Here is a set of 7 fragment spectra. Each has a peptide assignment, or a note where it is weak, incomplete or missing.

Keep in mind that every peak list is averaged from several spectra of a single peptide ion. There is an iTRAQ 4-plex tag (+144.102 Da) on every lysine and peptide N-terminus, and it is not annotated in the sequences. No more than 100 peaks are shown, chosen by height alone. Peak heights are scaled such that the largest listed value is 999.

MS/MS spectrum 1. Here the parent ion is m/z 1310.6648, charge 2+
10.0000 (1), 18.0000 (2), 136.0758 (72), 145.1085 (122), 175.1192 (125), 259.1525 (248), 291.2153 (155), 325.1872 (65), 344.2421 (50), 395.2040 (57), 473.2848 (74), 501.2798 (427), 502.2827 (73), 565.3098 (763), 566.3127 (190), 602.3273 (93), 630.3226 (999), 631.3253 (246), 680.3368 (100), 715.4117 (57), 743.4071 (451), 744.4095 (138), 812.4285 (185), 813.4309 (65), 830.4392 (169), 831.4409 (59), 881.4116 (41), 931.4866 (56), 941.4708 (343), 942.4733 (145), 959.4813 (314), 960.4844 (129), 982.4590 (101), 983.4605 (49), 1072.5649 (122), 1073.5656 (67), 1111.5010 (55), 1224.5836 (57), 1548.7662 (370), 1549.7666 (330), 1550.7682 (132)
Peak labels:
- y(1) +R, 175.1192
- y(3) +GY, 395.2040
- y(5) +GI, 565.3098
- y(6) +D, 680.3368
- y(8) +SN, 881.4116
- y(9) +T, 982.4590
- y(10) +E, 1111.5010
- y(11) +L, 1224.5836
- y(14) +PVQ, 1548.7662
- b(1) +N, 259.1525
- b(3) +LE, 501.2798
- b(4) +E, 630.3226
- b(5) +I, 743.4071
- b(6) +S, 830.4392
- b(7) +E, 959.4813
- b(8) +I, 1072.5649
- b(6)-H2O, 812.4285
- b(7)-H2O, 941.4708
- a(2), 344.2421
- a(3), 473.2848
- a(4), 602.3273
- a(5), 715.4117
- a(7), 931.4866
- internal PVQ, 325.1872
- imm. Y, 136.0758
- intact tag, 145.1085
- b(3) isotope, 502.2827
- y(5) isotope, 566.3127
- b(4) isotope, 631.3253
- b(5) isotope, 744.4095
- b(6)-H2O isotope, 813.4309
- b(6) isotope, 831.4409
- b(7)-H2O isotope, 942.4733
- b(7) isotope, 960.4844
- y(9) isotope, 983.4605
- b(8) isotope, 1073.5656
- y(14) isotope, 1549.7666
- y(14) 2nd isotope, 1550.7682
Ranked matches:
#1 NLEEISEIPVQLETSNDGIGYR - 99%

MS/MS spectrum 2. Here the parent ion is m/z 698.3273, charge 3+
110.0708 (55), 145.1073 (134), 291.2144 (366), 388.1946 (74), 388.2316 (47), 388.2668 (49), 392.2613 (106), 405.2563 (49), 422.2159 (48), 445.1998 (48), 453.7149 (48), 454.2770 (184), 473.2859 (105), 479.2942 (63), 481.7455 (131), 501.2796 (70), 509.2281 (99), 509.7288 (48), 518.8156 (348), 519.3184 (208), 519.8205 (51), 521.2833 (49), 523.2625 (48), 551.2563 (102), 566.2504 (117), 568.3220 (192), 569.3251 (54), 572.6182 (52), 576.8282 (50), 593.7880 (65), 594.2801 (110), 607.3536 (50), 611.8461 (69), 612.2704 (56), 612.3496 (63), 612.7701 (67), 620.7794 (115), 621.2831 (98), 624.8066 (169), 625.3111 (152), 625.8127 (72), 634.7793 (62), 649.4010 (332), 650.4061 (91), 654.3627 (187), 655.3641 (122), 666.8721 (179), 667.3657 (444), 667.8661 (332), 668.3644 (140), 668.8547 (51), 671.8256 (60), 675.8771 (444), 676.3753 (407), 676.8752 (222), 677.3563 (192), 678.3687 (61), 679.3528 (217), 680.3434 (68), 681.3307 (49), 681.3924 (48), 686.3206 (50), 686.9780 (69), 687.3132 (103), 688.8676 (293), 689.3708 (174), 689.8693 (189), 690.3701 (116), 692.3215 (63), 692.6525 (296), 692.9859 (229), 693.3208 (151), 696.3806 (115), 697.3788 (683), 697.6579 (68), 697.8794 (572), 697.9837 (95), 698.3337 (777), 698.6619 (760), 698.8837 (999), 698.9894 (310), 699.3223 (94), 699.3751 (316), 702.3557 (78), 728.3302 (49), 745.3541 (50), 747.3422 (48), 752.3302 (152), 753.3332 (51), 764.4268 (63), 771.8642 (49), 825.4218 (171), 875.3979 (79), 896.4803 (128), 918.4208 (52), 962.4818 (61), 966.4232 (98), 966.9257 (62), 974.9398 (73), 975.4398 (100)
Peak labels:
- y(1) +K, 291.2144
- y(2) +Y, 454.2770
- y(3) +N, 568.3220
- y(4) +Q, 696.3806
- y(5) +E, 825.4218
- y(6) +H, 962.4818
- y(6)++, 481.7455
- y(11)++, 771.8642
- y(13)+++ +YE, 612.2704
- b(2) +NY, 422.2159
- b(3) +E, 551.2563
- b(5) +SN, 752.3302
- b(6)++ +H, 445.1998
- b(7)++ +Q, 509.2281
- b(8)++ +N, 566.2504
- b(9)++ +H, 634.7793
- y(4)-H2O, 678.3687
- y(4)-NH3, 679.3528
- y(8)-H2O++, 593.7880
- y(8)-NH3++, 594.2801
- a(3), 523.2625
- precursor-H2O+++, 692.3215
- precursor-NH3+++, 692.6525
- precursor+++, 698.3337
- imm. H, 110.0708
- intact tag, 145.1073
- b(7)++ isotope, 509.7288
- y(3) isotope, 569.3251
- precursor-NH3+++ isotope, 692.9859
- precursor-NH3+++ 2nd isotope, 693.3208
- precursor+++ isotope, 698.6619
- precursor+++ 2nd isotope, 698.9894
- precursor+++ 3rd isotope, 699.3223
- b(5) isotope, 753.3332
Ranked matches:
#1 NYESNHQNHEQNYK - 99%

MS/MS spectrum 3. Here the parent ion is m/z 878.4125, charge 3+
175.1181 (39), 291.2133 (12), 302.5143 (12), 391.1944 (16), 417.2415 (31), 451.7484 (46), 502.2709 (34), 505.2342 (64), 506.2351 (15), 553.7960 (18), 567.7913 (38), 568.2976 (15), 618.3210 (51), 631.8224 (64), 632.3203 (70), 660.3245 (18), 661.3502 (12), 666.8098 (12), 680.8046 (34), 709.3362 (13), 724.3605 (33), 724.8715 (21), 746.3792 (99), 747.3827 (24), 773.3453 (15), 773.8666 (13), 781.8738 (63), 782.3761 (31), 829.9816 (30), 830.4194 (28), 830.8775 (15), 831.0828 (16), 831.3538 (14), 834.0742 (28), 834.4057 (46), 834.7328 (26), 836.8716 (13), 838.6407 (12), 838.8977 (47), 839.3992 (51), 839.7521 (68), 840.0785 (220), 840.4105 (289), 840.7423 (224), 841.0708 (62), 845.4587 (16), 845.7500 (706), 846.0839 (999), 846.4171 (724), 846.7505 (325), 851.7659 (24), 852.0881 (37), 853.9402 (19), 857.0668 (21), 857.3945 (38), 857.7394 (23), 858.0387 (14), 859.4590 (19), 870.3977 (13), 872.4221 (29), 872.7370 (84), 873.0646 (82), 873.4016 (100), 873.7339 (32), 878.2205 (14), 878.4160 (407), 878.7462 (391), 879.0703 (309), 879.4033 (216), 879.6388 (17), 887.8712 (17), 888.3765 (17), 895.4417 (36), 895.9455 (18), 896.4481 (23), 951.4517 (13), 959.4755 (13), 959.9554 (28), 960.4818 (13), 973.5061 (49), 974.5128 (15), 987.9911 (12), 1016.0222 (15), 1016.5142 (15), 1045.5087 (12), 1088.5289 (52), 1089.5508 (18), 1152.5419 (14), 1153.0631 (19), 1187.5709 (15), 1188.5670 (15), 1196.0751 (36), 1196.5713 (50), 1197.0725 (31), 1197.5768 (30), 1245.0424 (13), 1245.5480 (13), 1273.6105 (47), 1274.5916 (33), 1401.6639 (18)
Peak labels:
- y(1) +R, 175.1181
- y(3) +SE, 391.1944
- y(4) +N, 505.2342
- y(5) +I, 618.3210
- y(6) +Q, 746.3792
- y(7) +I, 859.4590
- y(8) +N, 973.5061
- y(9) +D, 1088.5289
- y(11) +GQ, 1273.6105
- y(12) +Q, 1401.6639
- b(5)++, 417.2415
- b(9)++, 680.8046
- b(10)++ +G, 709.3362
- b(11)++ +Q, 773.3453
- b(12)++ +D, 830.8775
- b(13)++ +N, 887.8712
- y(16)-H3PO4++, 987.9911
- y(19)-H3PO4++, 1152.5419
- b(6)-H3PO4++, 451.7484
- b(7)-H3PO4++, 502.2709
- b(8)-H3PO4++, 567.7913
- b(9)-H3PO4++, 631.8224
- b(10)-H3PO4++, 660.3245
- b(11)-H3PO4++, 724.3605
- b(12)-H3PO4++, 781.8738
- b(13)-H3PO4++, 838.8977
- b(14)-H3PO4++, 895.4417
- b(15)-H3PO4++, 959.4755
- b(16)-H3PO4++, 1016.0222
- precursor-H3PO4+++, 845.7500
- precursor-H2O+++, 872.4221
- precursor-NH3+++, 872.7370
- precursor+++, 878.4160
- y(4) isotope, 506.2351
- b(8)-H3PO4++ isotope, 568.2976
- b(9)-H3PO4++ isotope, 632.3203
- b(11)-H3PO4++ isotope, 724.8715
- y(6) isotope, 747.3827
- b(12)-H3PO4++ isotope, 782.3761
- b(13)-H3PO4++ isotope, 839.3992
- precursor-H3PO4+++ isotope, 846.0839
- precursor-H3PO4+++ 2nd isotope, 846.4171
- precursor-H3PO4+++ 3rd isotope, 846.7505
- precursor-NH3+++ isotope, 873.0646
- precursor-NH3+++ 2nd isotope, 873.4016
- precursor-NH3+++ 3rd isotope, 873.7339
- precursor+++ isotope, 878.7462
- precursor+++ 2nd isotope, 879.0703
- precursor+++ 3rd isotope, 879.4033
- b(13)++ isotope, 888.3765
- b(14)-H3PO4++ isotope, 895.9455
- b(14)-H3PO4++ 2nd isotope, 896.4481
- y(8) isotope, 974.5128
- b(16)-H3PO4++ isotope, 1016.5142
Ranked matches:
#1 STNNKS(ph)TMQGQDNIQINSER - 90%
#2 STNNKST(ph)MQGQDNIQINSER - 5%
The site of the modification is ambiguous.

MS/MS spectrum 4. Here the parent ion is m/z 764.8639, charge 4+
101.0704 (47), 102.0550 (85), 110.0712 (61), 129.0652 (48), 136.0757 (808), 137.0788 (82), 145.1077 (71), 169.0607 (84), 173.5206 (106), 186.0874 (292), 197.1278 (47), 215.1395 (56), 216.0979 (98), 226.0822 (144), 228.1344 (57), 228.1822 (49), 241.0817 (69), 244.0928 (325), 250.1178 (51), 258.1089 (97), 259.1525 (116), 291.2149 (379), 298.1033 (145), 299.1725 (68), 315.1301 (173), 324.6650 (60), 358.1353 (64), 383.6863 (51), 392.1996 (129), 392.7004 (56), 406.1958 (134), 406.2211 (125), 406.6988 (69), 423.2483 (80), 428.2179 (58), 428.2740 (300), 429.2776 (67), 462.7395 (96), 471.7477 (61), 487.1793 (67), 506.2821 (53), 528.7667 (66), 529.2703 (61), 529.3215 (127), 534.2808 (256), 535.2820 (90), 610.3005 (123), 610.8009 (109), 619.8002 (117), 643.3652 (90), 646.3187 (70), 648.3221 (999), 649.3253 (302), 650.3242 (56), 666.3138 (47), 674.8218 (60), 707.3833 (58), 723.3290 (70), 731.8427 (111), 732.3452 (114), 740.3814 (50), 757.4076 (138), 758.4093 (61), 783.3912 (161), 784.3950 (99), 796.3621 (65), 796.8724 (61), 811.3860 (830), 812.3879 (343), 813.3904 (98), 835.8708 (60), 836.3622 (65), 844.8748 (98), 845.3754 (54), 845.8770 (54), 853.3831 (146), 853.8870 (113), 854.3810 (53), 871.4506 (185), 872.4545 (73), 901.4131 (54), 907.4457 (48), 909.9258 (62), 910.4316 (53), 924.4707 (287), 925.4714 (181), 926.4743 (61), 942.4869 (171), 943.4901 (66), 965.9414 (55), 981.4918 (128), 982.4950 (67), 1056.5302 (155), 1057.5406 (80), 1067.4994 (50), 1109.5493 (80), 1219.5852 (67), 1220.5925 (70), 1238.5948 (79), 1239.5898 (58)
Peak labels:
- y(1) +K, 291.2149
- y(2) +H, 428.2740
- y(3) +T, 529.3215
- y(4) +N, 643.3652
- y(5) +N, 757.4076
- y(6) +N, 871.4506
- y(7) +A, 942.4869
- y(7)++, 471.7477
- y(8) +N, 1056.5302
- y(8)++, 528.7667
- y(9) +Y, 1219.5852
- y(9)++, 610.3005
- y(10)++ +E, 674.8218
- y(11)++ +N, 731.8427
- y(12)++ +E, 796.3621
- y(13)++ +N, 853.3831
- y(14)++ +I, 909.9258
- b(1) +N, 259.1525
- b(2) +F, 406.2211
- b(3) +Q, 534.2808
- b(4) +N, 648.3221
- b(5) +Y, 811.3860
- b(6) +L, 924.4707
- b(7) +G, 981.4918
- b(8) +Q, 1109.5493
- b(9) +E, 1238.5948
- y(5)-NH3, 740.3814
- y(7)-H2O++, 462.7395
- y(10)-NH3++, 666.3138
- y(11)-NH3++, 723.3290
- y(13)-NH3++, 844.8748
- y(14)-NH3++, 901.4131
- y(15)-NH3++, 965.9414
- b(6)-NH3, 907.4457
- b(9)-H2O, 1220.5925
- a(3), 506.2821
- a(5), 783.3912
- internal GQ, 186.0874
- internal NT, 216.0979
- internal NE-H2O, 226.0822
- internal IN, 228.1344
- internal NE, 244.0928
- internal QE, 258.1089
- internal LGQ, 299.1725
- internal GQE, 315.1301
- internal NEN, 358.1353
- internal LGQE, 428.2179
- internal NENE, 487.1793
- imm. Q, 101.0704
- imm. E, 102.0550
- imm. H, 110.0712
- imm. Y, 136.0757
- intact tag, 145.1077
- imm. Y isotope, 137.0788
- y(2) isotope, 429.2776
- y(8)++ isotope, 529.2703
- b(3) isotope, 535.2820
- y(9)++ isotope, 610.8009
- b(4) isotope, 649.3253
- b(4) 2nd isotope, 650.3242
- y(11)++ isotope, 732.3452
- y(5) isotope, 758.4093
- a(5) isotope, 784.3950
- y(12)++ isotope, 796.8724
- b(5) isotope, 812.3879
- b(5) 2nd isotope, 813.3904
- y(13)-NH3++ isotope, 845.3754
- y(13)-NH3++ 2nd isotope, 845.8770
- y(13)++ isotope, 853.8870
- y(13)++ 2nd isotope, 854.3810
- y(6) isotope, 872.4545
- y(14)++ isotope, 910.4316
- b(6) isotope, 925.4714
- b(6) 2nd isotope, 926.4743
- y(7) isotope, 943.4901
- b(7) isotope, 982.4950
- y(8) isotope, 1057.5406
- b(9) isotope, 1239.5898
Ranked matches:
#1 NFQNYLGQEINENEYNANNNTHK - 99%

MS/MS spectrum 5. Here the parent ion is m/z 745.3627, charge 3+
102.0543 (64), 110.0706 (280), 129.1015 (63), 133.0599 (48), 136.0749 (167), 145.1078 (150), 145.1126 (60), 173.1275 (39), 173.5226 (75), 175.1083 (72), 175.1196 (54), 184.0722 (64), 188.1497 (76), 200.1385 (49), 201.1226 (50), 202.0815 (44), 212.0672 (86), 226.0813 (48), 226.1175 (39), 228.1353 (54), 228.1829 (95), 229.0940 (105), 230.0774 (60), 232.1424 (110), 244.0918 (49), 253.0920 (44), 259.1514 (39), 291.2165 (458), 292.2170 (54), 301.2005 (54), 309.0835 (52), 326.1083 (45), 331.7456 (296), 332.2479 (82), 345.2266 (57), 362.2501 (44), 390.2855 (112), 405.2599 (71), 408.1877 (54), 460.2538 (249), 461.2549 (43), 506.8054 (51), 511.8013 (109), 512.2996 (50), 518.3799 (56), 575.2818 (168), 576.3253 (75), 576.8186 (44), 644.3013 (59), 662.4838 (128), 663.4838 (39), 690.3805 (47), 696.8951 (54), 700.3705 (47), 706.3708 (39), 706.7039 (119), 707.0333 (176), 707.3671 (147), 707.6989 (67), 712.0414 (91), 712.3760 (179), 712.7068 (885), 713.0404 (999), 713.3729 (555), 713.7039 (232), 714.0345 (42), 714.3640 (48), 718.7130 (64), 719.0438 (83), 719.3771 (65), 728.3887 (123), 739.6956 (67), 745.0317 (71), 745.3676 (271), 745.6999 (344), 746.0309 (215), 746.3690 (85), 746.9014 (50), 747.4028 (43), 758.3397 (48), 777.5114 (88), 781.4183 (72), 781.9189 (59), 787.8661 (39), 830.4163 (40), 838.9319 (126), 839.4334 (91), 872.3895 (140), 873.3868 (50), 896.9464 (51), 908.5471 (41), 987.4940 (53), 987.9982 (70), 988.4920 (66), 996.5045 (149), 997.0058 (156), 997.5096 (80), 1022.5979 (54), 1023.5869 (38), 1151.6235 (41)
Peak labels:
- y(1) +K, 291.2165
- y(2) +V, 390.2855
- y(3) +K, 662.4838
- y(3)++, 331.7456
- y(4) +D, 777.5114
- y(5) +M, 908.5471
- y(6) +N, 1022.5979
- y(6)++, 511.8013
- y(7)++ +E, 576.3253
- y(12)++, 830.4163
- b(1) +S, 232.1424
- b(2) +L, 345.2266
- b(3) +D, 460.2538
- b(4) +D, 575.2818
- y(12)-H3PO4++, 781.4183
- y(13)-H3PO4++, 838.9319
- b(5)-H3PO4, 644.3013
- b(6)-H3PO4, 758.3397
- b(8)-H3PO4, 872.3895
- precursor-H3PO4+++, 712.7068
- precursor-NH3+++, 739.6956
- precursor+++, 745.3676
- internal EN-H2O, 226.0813
- internal GGI, 228.1353
- internal NGG, 229.0940
- internal EN, 244.0918
- imm. E, 102.0543
- intact tag, 145.1078
- y(1) isotope, 292.2170
- y(3)++ isotope, 332.2479
- b(3) isotope, 461.2549
- y(6)++ isotope, 512.2996
- y(7)++ isotope, 576.8186
- y(3) isotope, 663.4838
- precursor-H3PO4+++ isotope, 713.0404
- precursor-H3PO4+++ 2nd isotope, 713.3729
- precursor-H3PO4+++ 3rd isotope, 713.7039
- precursor+++ isotope, 745.6999
- precursor+++ 2nd isotope, 746.0309
- precursor+++ 3rd isotope, 746.3690
- y(12)-H3PO4++ isotope, 781.9189
- y(13)-H3PO4++ isotope, 839.4334
- b(8)-H3PO4 isotope, 873.3868
- y(6) isotope, 1023.5869
Ranked matches:
#1 SLDDS(ph)NGGIENMDKVK - 99%

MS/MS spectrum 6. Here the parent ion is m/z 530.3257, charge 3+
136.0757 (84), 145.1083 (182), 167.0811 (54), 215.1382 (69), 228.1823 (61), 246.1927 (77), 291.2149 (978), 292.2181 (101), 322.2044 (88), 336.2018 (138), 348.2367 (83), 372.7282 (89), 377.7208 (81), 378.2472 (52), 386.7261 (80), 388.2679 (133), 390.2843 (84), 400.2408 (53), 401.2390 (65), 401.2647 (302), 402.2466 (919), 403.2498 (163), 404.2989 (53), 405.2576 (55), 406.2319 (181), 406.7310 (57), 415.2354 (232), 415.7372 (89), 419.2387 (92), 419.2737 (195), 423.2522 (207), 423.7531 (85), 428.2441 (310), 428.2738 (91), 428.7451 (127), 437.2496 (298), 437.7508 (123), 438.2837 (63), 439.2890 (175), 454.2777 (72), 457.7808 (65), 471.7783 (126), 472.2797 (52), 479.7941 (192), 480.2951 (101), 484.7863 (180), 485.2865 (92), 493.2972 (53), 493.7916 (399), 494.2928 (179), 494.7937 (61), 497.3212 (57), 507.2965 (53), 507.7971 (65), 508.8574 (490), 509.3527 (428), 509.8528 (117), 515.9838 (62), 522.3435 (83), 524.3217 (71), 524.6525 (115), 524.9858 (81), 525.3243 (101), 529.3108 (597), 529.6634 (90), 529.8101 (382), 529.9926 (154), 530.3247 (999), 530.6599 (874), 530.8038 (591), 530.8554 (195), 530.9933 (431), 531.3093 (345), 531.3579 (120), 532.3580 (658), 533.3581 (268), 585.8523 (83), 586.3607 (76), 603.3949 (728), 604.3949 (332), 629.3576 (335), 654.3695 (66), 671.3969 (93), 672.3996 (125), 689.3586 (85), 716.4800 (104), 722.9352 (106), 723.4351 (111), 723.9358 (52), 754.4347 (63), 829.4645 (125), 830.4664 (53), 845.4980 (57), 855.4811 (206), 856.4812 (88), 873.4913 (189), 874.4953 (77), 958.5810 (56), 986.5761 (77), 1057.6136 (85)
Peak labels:
- y(1) +K, 291.2149
- y(2) +Q, 419.2737
- y(3) +L, 532.3580
- y(4) +A, 603.3949
- y(5) +L, 716.4800
- b(2)++ +QR, 215.1382
- b(4) +LE, 671.3969
- b(4)++, 336.2018
- b(5)++ +T, 386.7261
- b(6) +T, 873.4913
- b(6)++, 437.2496
- b(7) +L, 986.5761
- b(7)++, 493.7916
- b(8) +A, 1057.6136
- b(9)++ +L, 585.8523
- y(2)-H2O, 401.2647
- y(2)-NH3, 402.2466
- b(3)-NH3, 525.3243
- b(4)-NH3, 654.3695
- b(5)-H2O, 754.4347
- b(5)-H2O++, 377.7208
- b(6)-H2O, 855.4811
- b(6)-H2O++, 428.2441
- b(7)-H2O++, 484.7863
- a(6), 845.4980
- a(7), 958.5810
- precursor-NH3+++, 524.6525
- precursor+++, 530.3247
- intact tag, 145.1083
- y(1) isotope, 292.2181
- y(2)-NH3 isotope, 403.2498
- b(6)-H2O++ isotope, 428.7451
- b(6)++ isotope, 437.7508
- b(7)-H2O++ isotope, 485.2865
- b(7)++ isotope, 494.2928
- b(7)++ 2nd isotope, 494.7937
- precursor-NH3+++ isotope, 524.9858
- precursor+++ isotope, 530.6599
- precursor+++ 2nd isotope, 530.9933
- y(3) isotope, 533.3581
- b(9)++ isotope, 586.3607
- y(4) isotope, 604.3949
- b(6)-H2O isotope, 856.4812
- b(6) isotope, 874.4953
Ranked matches:
#1 QRLETTLALQK - 98%

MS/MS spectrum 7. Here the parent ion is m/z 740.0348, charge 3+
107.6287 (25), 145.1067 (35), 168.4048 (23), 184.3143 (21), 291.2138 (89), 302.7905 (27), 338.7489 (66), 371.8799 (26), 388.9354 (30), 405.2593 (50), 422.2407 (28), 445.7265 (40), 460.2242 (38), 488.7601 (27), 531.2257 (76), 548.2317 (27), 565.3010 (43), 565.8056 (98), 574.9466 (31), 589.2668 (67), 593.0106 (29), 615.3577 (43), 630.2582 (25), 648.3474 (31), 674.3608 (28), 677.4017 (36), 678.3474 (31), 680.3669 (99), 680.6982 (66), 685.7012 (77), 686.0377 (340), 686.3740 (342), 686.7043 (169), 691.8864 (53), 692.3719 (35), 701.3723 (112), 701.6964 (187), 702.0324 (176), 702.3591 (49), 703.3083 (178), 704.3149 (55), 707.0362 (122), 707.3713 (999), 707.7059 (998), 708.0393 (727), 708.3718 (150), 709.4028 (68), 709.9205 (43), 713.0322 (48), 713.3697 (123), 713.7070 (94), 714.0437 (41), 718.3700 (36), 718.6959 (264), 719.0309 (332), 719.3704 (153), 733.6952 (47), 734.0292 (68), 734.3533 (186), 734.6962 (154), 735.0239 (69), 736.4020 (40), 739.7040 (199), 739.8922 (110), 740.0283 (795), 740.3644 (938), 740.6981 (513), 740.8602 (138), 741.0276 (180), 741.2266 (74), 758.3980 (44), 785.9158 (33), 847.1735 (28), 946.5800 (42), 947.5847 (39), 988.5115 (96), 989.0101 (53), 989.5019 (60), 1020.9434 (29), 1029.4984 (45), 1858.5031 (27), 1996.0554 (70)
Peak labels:
- y(1) +K, 291.2138
- y(3)++ +LK, 338.7489
- y(10)++, 758.3980
- b(3) +SNN, 460.2242
- b(4) +E, 589.2668
- b(5) +N, 703.3083
- y(6)-H3PO4, 946.5800
- y(10)-H3PO4++, 709.4028
- precursor-H3PO4+++, 707.3713
- precursor-CH4SO+++, 718.6959
- precursor-NH3+++, 734.3533
- precursor+++, 740.0283
- intact tag, 145.1067
- b(5) isotope, 704.3149
- precursor-H3PO4+++ isotope, 707.7059
- precursor-H3PO4+++ 2nd isotope, 708.0393
- precursor-H3PO4+++ 3rd isotope, 708.3718
- precursor-CH4SO+++ isotope, 719.0309
- precursor-CH4SO+++ 2nd isotope, 719.3704
- precursor-NH3+++ isotope, 734.6962
- precursor-NH3+++ 2nd isotope, 735.0239
- precursor+++ isotope, 740.3644
- precursor+++ 2nd isotope, 740.6981
- precursor+++ 3rd isotope, 741.0276
- y(6)-H3PO4 isotope, 947.5847
Ranked matches:
#1 SNNENPNM(ox)LSNS(ph)LKK - 75%
#2 SNNENPNM(ox)LS(ph)NSLKK - 25%
The site of the modification is ambiguous.

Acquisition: Sample from Plasmodium falciparum. Acquired with HCD fragmentation.